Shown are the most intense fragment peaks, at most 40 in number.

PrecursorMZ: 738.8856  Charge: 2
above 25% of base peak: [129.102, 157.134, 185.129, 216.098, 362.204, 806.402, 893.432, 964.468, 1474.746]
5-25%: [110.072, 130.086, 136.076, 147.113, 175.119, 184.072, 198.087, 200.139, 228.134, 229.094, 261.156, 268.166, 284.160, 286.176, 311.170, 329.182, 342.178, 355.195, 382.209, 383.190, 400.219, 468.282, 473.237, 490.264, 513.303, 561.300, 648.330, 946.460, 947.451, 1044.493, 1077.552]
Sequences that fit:
* ALTNIASGTSAQTNK	0.50
* AITNIASGTSAQTNK	0.50
The sequence fits with Ile and with Leu.
Observed mass: 1475.757 Da
Fragment ions (best match):
147.113 → y1
261.156 → y2
362.204 → y3
490.264 → y4
561.300 → y5
648.330 → y6
806.402 → y8
893.432 → y9
964.468 → y10
1077.552 → y11
185.129 → b2
286.176 → b3
400.219 → b4
513.303 → b5
129.102 → y1-H2O
130.086 → y1-NH3
473.237 → y4-NH3
946.460 → y10-H2O
947.451 → y10-NH3
268.166 → b3-H2O
382.209 → b4-H2O
383.190 → b4-NH3
157.134 → a2
198.087 → internal-TN-H2O
200.139 → internal-NI-CO
216.098 → internal-TN
228.134 → internal-NI
311.170 → internal-LTN-H2O
329.182 → internal-LTN

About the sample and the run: The study's record names Spodoptera frugiperda and Trichoplusia ni. The sample: strain: Sf21; material: cells; extract: tryptic peptides, high pH reversed-phase prefractionated; method: MaxQuant Andromeda peak list, HCD FTMS. The protease used was trypsin. Where isotope peaks gave a fragment's charge, it was converted to its singly charged m/z.